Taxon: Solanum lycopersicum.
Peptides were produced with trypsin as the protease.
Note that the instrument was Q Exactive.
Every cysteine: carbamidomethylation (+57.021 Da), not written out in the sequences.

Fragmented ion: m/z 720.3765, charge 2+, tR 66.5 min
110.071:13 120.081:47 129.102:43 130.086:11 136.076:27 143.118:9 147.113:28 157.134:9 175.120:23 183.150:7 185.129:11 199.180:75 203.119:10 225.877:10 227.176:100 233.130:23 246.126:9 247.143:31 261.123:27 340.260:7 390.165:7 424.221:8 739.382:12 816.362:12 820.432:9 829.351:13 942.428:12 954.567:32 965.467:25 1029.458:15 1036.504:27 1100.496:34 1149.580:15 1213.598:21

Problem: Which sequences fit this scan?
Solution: ILIASIM[+15.9949]EEYNK
Match confidence: near certain, 99%

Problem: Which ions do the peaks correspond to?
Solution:
147.113: y(1)
424.221: y(3)
829.351: y(6)
942.428: y(7)
1029.458: y(8)
1100.496: y(9)
227.176: b(2)
340.260: b(3)
129.102: y(1)-18
130.086: y(1)-17
965.467: y(8)-64
1036.504: y(9)-64
1149.580: y(10)-64
199.180: a(2)
157.134: int. IA-28
185.129: int. IA
136.076: Y immonium

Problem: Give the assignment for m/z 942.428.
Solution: The ion y(7) gives the peak at m/z 942.428; it corresponds to the last 7 residues (IMEEYNK), charge 1+.

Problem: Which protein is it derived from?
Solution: dihydropyrimidine dehydrogenase (NADP(+)) (PYD1A, Q8H6B5), residues 158 to 169 (other genes whose proteins hold it: 1).